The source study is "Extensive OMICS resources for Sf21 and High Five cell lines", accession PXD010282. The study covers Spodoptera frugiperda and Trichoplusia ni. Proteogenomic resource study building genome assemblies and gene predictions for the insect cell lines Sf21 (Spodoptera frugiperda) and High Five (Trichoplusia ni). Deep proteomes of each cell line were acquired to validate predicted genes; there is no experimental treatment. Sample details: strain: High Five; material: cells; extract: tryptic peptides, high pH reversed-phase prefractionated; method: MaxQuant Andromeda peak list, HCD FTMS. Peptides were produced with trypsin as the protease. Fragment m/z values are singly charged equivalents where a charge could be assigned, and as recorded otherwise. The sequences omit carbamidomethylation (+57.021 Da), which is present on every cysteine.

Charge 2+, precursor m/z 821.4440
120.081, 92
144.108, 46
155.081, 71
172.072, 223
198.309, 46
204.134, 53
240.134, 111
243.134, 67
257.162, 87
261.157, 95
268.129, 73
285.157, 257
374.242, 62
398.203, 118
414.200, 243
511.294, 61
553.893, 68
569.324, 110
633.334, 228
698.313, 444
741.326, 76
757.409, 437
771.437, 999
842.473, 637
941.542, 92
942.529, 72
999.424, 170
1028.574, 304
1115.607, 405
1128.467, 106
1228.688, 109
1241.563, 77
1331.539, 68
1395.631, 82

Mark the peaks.
172.07 → b2
243.13 → IE internal
257.16 → a3
261.16 → y2
268.13 → b3-NH3
285.16 → b3
374.24 → y3
398.20 → PSNV internal
414.20 → b4
771.44 → y7
842.47 → y8
941.54 → y9
1028.57 → y10
1115.61 → y11
1228.69 → y12

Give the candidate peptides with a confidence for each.
GNIELSSVAPSNVINK
Confidence: 99%

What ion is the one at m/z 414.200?
You are looking at b4 at m/z 414.200, which corresponds to the first 4 residues (GNIE), charge 1+.